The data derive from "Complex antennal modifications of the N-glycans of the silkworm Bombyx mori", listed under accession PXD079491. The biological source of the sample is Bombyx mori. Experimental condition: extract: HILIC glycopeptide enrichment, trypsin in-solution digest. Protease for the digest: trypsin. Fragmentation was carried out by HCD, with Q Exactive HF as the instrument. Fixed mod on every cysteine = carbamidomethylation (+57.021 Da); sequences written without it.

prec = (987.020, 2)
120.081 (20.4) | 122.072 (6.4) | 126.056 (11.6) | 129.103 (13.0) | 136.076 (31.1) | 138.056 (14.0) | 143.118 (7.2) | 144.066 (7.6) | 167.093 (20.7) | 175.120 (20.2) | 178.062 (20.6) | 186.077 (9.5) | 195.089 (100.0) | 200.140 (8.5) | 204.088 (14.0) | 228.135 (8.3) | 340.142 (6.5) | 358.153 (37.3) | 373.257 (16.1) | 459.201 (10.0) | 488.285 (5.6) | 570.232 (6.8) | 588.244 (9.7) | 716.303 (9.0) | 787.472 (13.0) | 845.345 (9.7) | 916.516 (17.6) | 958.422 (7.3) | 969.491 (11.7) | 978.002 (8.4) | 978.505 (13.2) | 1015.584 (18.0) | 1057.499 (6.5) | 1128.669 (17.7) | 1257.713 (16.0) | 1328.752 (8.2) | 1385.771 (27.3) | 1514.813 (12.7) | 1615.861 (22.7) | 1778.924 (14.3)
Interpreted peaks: 175.120 is y_1+ +R | 373.257 is y_3+ +VV | 488.285 is y_4+ +D | 787.472 is y_7+ +SVL | 916.516 is y_8+ +E | 1015.584 is y_9+ +V | 1128.669 is y_10+ +L | 1257.713 is y_11+ +E | 1328.752 is y_12+ +A | 1385.771 is y_13+ +G | 1514.813 is y_14+ +E | 1615.861 is y_15+ +T | 1778.924 is y_16+ +Y | 195.089 is b_2+ +GH | 358.153 is b_3+ +Y | 459.201 is b_4+ +T | 588.244 is b_5+ +E | 716.303 is b_7+ +GA | 845.345 is b_8+ +E | 958.422 is b_9+ +L | 1057.499 is b_10+ +V | 340.142 is b_3-H2O+ | 570.232 is b_5-H2O+ | 167.093 is a_2+ | 978.002 is parent-H2O++ | 136.076 is imm(Y) | 978.505 is parent-H2O++ iso1
Possible peptides:
  GHYTEGAELVESVLDVVR (99%)
Monoisotopic mass: 1971.9902 Da | Explained intensity: 76% | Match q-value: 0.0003 | Neutral mass: 1972.025 Da